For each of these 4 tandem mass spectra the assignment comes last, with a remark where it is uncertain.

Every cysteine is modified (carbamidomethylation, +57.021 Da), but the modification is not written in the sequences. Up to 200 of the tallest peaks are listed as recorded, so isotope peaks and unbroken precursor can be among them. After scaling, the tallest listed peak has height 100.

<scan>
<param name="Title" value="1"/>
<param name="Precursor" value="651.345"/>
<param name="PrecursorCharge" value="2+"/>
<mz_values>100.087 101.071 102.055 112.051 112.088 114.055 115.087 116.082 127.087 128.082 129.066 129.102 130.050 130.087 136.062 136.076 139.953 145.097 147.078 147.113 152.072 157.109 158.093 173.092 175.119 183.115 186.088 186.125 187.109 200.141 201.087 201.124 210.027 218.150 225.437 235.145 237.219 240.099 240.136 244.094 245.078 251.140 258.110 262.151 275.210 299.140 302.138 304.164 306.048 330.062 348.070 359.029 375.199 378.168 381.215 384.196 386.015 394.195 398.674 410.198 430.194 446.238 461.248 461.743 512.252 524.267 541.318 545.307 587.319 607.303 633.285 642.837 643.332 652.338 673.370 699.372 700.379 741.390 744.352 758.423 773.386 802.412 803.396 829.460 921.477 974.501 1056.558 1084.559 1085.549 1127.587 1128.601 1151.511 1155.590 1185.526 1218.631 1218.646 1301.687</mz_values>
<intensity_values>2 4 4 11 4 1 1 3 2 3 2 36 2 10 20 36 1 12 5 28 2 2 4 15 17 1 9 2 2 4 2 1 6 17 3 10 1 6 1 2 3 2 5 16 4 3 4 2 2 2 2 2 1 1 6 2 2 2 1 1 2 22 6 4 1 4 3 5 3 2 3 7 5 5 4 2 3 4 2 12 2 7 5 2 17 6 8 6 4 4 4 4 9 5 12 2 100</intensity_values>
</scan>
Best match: RKVSSAEYYAK
Confidence: 95%
Theoretical neutral mass: 1300.6776 Da | Share of listed intensity explained: 50% | From protein: Large ribosomal subunit protein uL13A (RPL16A, P26784)
Assignments: 102.055 [immonium E] | 112.088 [immonium R-17] | 129.102 [y1-18] | 130.087 [y1-17] | 136.076 [immonium Y] | 147.113 [y1] | 200.141 [y2-18] | 201.124 [y2-17] | 218.150 [y2] | 381.215 [y3] | 461.248 [b8^2] | 541.318 [b5-17] | 642.837 [precursor-17^2] | 741.390 [b7-17] | 744.352 [y6] | 758.423 [b7] | 921.477 [b8] | 1056.558 [a9] | 1084.559 [b9] | 1127.587 [y10-18] | 1155.590 [b10] | 1301.687 [precursor]

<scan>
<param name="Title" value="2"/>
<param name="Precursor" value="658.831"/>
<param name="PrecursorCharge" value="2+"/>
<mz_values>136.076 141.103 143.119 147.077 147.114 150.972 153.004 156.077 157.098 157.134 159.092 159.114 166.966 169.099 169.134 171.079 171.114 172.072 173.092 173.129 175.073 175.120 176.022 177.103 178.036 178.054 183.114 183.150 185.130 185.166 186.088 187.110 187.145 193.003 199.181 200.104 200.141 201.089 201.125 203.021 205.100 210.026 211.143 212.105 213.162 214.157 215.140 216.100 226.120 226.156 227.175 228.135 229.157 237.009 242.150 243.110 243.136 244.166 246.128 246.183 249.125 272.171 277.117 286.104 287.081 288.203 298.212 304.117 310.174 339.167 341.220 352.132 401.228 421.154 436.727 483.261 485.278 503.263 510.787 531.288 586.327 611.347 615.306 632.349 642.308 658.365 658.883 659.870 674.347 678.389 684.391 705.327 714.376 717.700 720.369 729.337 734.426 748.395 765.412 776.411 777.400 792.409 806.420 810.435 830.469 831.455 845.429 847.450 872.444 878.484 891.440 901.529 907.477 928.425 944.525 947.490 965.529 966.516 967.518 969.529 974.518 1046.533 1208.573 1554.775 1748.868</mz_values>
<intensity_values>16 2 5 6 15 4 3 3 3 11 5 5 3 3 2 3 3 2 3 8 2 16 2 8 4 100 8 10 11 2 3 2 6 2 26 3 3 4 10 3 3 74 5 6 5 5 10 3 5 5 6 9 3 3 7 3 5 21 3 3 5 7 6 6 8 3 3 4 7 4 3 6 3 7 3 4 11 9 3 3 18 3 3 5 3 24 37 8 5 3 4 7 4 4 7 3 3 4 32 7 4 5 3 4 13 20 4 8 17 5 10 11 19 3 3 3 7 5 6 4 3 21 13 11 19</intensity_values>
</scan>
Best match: GFM(ox)SISFSSLPK
Confidence: 90%
Theoretical neutral mass: 1315.6482 Da | Share of listed intensity explained: 12% | From protein: Vacuolar protein sorting-associated protein 5 (VPS5, Q92331)
Assignments: 147.114 [y1] | 177.103 [a2] | 205.100 [b2] | 226.156 [y2-18] | 244.166 [y2] | 352.132 [b3] | 421.154 [b4-18] | 483.261 [y9^2] | 678.389 [y6] | 748.395 [y7-17] | 765.412 [y7] | 878.484 [y8] | 965.529 [y9]

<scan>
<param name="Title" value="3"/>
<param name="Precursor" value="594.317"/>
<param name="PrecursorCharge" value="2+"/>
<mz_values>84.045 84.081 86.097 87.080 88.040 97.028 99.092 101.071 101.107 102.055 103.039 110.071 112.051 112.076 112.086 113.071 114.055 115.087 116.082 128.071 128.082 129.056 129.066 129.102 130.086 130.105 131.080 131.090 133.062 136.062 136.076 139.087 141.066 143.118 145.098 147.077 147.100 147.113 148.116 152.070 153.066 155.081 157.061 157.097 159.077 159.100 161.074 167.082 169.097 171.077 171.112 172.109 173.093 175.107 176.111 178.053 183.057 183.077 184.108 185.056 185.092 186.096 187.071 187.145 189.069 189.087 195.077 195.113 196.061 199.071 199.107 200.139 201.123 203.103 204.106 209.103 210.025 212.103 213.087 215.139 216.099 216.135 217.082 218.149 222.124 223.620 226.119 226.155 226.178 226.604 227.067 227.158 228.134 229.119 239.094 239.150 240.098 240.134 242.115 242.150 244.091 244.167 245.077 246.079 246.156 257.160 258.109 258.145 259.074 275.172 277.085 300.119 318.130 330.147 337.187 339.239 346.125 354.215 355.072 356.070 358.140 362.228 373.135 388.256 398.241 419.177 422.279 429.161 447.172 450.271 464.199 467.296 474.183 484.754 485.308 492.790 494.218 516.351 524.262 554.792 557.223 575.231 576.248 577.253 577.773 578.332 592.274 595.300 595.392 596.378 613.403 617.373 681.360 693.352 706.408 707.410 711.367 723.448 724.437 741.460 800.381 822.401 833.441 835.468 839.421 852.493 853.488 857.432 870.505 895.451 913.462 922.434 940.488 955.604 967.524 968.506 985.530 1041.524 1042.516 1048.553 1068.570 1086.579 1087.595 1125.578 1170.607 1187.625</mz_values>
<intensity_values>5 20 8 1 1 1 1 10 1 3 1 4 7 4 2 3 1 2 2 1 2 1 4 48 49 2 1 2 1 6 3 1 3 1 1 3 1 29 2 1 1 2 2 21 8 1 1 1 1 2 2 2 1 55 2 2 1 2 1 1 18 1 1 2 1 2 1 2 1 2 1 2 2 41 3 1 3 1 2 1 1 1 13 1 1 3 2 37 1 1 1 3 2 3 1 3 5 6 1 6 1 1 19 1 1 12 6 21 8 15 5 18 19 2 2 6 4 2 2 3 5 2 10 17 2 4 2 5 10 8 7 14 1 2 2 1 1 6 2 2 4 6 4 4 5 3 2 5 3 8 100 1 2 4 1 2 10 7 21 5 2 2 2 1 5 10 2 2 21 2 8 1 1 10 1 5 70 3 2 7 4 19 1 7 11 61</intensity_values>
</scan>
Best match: TTDEQPKIQK
Confidence: 99%
Theoretical neutral mass: 1186.6194 Da | Share of listed intensity explained: 74% | From protein: Eukaryotic translation initiation factor 4B (TIF3, P34167)
Assignments: 84.045 [immonium E-18] | 84.081 [immonium K-17] | 86.097 [immonium L/I] | 88.040 [immonium D] | 101.071 [immonium Q] | 101.107 [immonium K] | 102.055 [immonium E] | 129.102 [y1-18] | 130.086 [y1-17] | 130.105 [y1-18+i] | 131.090 [y1-17+i] | 147.113 [y1] | 148.116 [y1+i] | 175.107 [a2] | 176.111 [a2+i] | 185.092 [b2-18] | 186.096 [b2-18+i] | 189.087 [int TD-28] | 199.071 [int TD-18] | 203.103 [b2] | 204.106 [b2+i] | 217.082 [int TD] | 226.119 [int QP] | 226.155 [int PK] | 227.067 [int DE-18] | 240.098 [int EQ-18] | 242.150 [int IQ] | 245.077 [int DE] | 246.079 [int DE+i] | 257.160 [y2-18] | 258.109 [int EQ] | 258.145 [y2-17] | 275.172 [y2] | 300.119 [b3-18] | 318.130 [b3] | 339.239 [int PKI] | 346.125 [int TDE] | 354.215 [int QPK] | 373.135 [int DEQ] | 388.256 [y3] | 419.177 [a4] | 429.161 [b4-18] | 447.172 [b4] | 467.296 [int QPKI] | 474.183 [int TDEQ] | 484.754 [y8-17^2] | 516.351 [y4] | 557.223 [b5-18] | 575.231 [b5] | 596.378 [y5-17] | 613.403 [y5] | 724.437 [y6-17] | 741.460 [y6] | 800.381 [b7] | 852.493 [y7-18] | 870.505 [y7] | 895.451 [b8-18] | 913.462 [b8] | 967.524 [y8-18] | 968.506 [y8-17] | 985.530 [y8] | 1041.524 [b9] | 1068.570 [y9-18] | 1086.579 [y9] | 1187.625 [precursor]

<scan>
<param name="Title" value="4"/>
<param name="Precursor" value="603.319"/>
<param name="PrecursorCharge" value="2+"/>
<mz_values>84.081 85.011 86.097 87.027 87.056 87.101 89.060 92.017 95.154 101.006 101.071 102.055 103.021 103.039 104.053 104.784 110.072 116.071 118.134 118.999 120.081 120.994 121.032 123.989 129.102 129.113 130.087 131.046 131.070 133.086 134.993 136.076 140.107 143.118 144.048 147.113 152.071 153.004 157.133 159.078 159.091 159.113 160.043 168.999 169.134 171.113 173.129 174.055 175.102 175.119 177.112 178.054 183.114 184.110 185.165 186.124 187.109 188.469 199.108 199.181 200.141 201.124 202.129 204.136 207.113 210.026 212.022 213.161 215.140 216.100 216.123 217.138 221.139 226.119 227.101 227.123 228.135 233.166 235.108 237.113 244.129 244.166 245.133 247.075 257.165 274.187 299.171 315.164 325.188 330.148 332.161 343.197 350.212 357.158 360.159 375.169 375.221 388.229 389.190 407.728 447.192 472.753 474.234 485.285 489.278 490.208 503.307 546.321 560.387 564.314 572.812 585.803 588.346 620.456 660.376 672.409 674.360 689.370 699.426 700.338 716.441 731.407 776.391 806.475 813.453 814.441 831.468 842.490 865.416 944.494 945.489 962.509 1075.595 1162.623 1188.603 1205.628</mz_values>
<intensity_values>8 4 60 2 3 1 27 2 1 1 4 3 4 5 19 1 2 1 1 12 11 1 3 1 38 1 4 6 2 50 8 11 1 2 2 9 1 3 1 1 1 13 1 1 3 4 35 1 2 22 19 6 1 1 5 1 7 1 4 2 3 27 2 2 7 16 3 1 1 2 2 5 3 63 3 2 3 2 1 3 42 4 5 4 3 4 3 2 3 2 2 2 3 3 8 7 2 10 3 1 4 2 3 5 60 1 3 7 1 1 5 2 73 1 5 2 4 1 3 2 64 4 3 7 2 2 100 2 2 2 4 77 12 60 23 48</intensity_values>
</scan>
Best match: unidentified

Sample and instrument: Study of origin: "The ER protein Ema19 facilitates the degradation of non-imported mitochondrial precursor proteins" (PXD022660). The study's record names Chlamydomonas reinhardtii and Saccharomyces cerevisiae. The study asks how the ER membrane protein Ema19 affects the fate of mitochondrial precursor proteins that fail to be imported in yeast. Yeast grown in full glucose medium, glass-bead lysis, GFP-Trap pull-down, on-bead trypsin digest, C18 stage tips; 30 cm C18 column, 90 min gradient, Q Exactive HF, data-dependent top15 HCD. The protease used was trypsin. Spectra were acquired on Q Exactive HF. Multiply charged fragments may be listed at their singly charged m/z, since the data were charge-deconvoluted.